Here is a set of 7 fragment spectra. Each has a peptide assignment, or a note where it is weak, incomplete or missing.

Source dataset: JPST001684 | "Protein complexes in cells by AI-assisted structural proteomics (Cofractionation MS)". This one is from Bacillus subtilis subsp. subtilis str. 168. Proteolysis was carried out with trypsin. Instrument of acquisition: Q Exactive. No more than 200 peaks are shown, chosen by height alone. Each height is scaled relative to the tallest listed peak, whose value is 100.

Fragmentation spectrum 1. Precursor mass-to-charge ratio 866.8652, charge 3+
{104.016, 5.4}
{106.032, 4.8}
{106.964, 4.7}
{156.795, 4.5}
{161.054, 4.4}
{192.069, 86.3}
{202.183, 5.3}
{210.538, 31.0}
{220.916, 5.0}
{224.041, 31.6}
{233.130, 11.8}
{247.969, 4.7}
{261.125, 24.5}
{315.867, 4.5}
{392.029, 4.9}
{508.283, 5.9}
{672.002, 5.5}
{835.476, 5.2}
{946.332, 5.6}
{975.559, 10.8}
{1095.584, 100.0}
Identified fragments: no ion series assigned
Possible sequences: none found

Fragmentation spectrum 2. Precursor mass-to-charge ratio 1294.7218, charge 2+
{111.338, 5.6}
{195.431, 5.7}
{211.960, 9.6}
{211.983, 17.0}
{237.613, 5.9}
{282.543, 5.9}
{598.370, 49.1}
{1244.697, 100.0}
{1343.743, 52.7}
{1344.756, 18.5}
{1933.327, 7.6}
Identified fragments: no ion series assigned
Possible sequences: unknown

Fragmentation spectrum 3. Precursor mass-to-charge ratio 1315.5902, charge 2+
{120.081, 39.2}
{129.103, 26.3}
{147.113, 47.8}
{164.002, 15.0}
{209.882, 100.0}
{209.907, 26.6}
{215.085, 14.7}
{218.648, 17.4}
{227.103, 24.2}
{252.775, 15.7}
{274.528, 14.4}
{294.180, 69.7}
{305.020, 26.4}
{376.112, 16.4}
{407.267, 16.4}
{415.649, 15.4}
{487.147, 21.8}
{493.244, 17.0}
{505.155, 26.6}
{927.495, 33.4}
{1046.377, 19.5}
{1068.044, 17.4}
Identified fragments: no ion series assigned
Possible sequences: unidentified

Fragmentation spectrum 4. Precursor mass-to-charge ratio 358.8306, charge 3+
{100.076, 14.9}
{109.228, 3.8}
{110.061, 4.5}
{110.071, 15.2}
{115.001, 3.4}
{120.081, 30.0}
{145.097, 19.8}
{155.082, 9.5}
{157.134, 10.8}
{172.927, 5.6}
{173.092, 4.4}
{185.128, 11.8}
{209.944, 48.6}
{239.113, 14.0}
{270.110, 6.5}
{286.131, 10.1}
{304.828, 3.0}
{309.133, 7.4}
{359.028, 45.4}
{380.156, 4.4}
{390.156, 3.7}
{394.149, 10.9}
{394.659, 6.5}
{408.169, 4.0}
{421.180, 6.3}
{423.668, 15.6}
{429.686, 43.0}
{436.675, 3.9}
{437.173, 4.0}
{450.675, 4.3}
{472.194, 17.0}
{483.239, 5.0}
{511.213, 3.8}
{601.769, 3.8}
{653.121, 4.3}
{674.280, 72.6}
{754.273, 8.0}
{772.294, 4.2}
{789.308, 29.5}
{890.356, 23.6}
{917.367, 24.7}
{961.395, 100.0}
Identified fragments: no ion series assigned
Possible sequences: no reliable match

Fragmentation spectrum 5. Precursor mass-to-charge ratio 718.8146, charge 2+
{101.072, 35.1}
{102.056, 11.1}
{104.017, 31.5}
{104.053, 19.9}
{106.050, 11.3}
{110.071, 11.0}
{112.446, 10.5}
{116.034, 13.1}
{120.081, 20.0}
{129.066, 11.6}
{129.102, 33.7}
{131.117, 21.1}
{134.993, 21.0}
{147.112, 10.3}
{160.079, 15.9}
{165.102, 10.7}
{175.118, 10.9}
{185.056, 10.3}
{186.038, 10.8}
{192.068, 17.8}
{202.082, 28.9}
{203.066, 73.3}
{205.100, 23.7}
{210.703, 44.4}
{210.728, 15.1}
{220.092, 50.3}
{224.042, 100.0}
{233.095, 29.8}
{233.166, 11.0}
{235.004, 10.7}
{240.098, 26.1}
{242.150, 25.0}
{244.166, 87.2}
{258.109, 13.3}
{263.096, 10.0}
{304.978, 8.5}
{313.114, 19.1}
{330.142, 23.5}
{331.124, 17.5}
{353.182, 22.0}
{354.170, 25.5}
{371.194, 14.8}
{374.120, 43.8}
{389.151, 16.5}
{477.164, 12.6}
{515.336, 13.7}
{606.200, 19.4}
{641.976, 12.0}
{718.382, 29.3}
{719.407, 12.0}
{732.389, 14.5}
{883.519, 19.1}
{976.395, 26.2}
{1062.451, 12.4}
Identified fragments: 106.050 y1, 220.092 y2, 233.095 b2, 477.164 b4, 606.200 b5, 976.395 b8, 202.082 y2-18, 203.066 y2-17, 330.142 y3-18, 331.124 y3-17, 205.100 a2, 353.182 int. IEQ-18, 371.194 int. IEQ, 374.120 int. DEE, 101.072 imm(Q), 102.056 imm(E), 104.053 imm(M)
Possible sequences:
1. MTDEEIEQLQNS (95%)
Modified residues: none; Chemical formula: C57H93N15O26S; Share of listed intensity explained: 37%; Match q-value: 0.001

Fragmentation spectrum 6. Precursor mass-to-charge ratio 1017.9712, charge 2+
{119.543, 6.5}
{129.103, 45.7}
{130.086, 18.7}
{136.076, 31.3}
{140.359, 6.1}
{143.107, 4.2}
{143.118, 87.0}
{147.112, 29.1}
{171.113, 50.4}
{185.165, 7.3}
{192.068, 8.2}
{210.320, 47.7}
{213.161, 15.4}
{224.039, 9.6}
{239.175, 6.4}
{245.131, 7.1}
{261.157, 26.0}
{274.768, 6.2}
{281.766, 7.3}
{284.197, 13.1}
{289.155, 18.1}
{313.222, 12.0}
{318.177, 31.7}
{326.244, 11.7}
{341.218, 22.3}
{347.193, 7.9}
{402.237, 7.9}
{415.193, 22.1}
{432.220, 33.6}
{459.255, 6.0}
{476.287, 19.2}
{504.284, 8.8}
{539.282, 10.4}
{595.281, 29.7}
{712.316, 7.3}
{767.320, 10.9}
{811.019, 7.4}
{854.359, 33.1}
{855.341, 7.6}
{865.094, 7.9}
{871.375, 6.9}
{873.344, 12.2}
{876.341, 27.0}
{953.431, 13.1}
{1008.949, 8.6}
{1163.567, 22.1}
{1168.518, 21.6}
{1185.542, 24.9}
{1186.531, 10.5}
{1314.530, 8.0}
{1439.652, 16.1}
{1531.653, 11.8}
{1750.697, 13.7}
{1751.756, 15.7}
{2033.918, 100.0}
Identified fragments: no ion series assigned
Possible sequences: unknown

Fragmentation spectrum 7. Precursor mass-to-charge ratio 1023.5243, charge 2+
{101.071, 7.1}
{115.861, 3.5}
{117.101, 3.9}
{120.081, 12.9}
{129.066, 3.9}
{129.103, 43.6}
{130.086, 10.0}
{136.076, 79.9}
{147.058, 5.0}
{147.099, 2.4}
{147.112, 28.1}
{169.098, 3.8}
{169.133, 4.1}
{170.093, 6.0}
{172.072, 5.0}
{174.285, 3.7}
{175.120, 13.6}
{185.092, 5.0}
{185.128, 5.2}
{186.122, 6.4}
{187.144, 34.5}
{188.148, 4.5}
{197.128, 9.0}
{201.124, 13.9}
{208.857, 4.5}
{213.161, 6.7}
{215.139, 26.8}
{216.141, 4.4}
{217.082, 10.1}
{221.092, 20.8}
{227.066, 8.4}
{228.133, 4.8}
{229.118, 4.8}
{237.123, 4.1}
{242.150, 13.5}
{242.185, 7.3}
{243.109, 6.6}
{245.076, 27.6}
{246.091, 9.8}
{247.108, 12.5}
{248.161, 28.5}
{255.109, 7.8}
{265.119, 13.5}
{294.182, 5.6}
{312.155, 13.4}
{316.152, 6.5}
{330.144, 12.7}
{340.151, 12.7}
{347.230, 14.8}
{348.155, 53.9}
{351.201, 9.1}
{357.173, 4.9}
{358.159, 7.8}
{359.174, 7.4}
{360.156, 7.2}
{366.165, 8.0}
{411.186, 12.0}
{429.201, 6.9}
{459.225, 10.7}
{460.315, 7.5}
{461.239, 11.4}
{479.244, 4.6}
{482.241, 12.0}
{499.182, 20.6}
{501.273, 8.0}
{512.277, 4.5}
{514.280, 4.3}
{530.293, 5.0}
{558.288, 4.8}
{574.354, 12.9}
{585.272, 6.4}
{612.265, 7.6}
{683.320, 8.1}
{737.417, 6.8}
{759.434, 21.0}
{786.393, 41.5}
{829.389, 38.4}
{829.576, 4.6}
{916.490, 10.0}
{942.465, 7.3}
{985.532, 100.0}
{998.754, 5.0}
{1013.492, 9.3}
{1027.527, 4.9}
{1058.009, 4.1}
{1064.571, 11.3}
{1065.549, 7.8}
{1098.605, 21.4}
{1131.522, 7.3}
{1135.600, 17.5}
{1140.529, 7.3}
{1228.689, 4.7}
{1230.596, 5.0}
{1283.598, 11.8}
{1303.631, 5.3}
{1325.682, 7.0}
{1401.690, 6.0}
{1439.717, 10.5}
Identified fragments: no ion series assigned
Possible sequences: unidentified